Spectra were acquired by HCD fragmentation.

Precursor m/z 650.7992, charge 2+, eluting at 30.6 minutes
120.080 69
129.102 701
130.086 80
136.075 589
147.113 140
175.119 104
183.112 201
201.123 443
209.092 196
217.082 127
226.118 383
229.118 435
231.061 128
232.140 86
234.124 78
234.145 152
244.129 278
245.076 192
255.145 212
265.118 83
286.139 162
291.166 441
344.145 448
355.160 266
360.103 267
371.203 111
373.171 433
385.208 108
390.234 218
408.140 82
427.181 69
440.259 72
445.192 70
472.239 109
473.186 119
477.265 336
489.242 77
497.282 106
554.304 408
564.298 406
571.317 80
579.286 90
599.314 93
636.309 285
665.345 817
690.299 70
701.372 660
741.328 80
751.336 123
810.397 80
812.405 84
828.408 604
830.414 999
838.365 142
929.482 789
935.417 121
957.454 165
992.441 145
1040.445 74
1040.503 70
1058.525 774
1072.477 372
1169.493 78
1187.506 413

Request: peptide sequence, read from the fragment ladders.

The precursor appears at m/z 650.7992 with charge 2+; its neutral mass is 1299.584 Da.

From a start of water plus a proton (19.018), the y ions read from the C-terminal end:
y1 147.113: +128.095 = K
y2 234.145: +87.032 = S
y3 291.166: +57.021 = G
y4 390.234: +99.068 = V
y5 477.265: +87.031 = S
y6 564.298: +87.033 = S
y7 665.345: +101.047 = T
y8 828.408: +163.063 = Y
y9 957.454: +129.046 = E
y10 1072.477: +115.023 = D
y11 1187.506: +115.029 = D
The last y ion falls 113.09 short of MH+, which corresponds to L/I

Reading the b ions from the N-terminus, with a proton (1.007) as the start:
b2 229.118: +228.111 = tentatively D + L/I, or E + V, or M + P, order unknown
b3 344.145: +115.027 = D
b4 473.186: +129.041 = E

Match = LDDEYTSSVGSK, mass (calc.) = 1299.583 Da. The mass differences alone cannot distinguish L from I.

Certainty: confident
Assigned peaks: 129.102 = y1-18, 130.086 = y1-17, 136.075 = Y immonium, 147.113 = y1, 201.123 = a2, 226.118 = internal SVG-18, 229.118 = b2, 234.145 = y2, 244.129 = internal SVG, 291.166 = y3, 344.145 = b3, 360.103 = internal DDE, 390.234 = y4, 408.140 = internal DEY, 445.192 = a4, 473.186 = b4, 477.265 = y5, 564.298 = y6, 665.345 = y7, 810.397 = y8-18, 828.408 = y8, 957.454 = y9, 1072.477 = y10, 1169.493 = y11-18, 1187.506 = y11